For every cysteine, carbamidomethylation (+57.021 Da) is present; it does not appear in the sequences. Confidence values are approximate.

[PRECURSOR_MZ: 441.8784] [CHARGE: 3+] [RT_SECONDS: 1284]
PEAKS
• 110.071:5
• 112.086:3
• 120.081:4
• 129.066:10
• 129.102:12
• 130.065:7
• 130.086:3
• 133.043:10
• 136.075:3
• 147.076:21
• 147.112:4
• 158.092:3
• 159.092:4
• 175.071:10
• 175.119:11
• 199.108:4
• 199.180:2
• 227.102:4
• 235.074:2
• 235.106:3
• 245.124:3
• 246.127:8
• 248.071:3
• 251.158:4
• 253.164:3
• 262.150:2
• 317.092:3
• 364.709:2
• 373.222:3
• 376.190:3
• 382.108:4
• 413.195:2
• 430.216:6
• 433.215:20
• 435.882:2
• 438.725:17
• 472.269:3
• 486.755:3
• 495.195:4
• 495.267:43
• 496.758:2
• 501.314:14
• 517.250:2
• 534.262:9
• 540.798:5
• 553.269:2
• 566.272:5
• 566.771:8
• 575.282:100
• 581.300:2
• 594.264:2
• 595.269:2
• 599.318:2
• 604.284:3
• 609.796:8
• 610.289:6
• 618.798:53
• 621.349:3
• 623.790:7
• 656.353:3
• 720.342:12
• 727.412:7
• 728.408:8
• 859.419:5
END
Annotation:
mz,ion
112.086,R-NH3 immonium
133.043,C(cam) immonium
147.076,a2
158.092,y1-NH3
159.092,W immonium
175.071,b2
175.119,y1
245.124,y2-NH3
248.071,int(SC)
262.150,y2
317.092,b3-H2O
376.190,y3
430.216,y7-NH3²⁺
433.215,y4
438.725,y7²⁺
486.755,y8-NH3²⁺
495.267,y8²⁺
517.250,int(SCIR)
534.262,y5
566.272,y9-H2O²⁺
566.771,y9-NH3²⁺
575.282,y9²⁺
604.284,b5
609.796,y10-H2O²⁺
610.289,y10-NH3²⁺
618.798,y10²⁺
720.342,y6
859.419,y7-NH3
Candidate: SSCIRWTGNSR, probability 0.99
Formula: C53H86N20O18S
Theoretical neutral mass: 1322.6150 Da
Error: -1.2 ppm
Matched intensity: 70%
Measured neutral mass: 1322.613 Da
Residues whose order the peaks leave open: none

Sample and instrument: Experimental condition: run type: standard. The peptide ions were fragmented by HCD. No biological sample was used; the peptides were synthesised.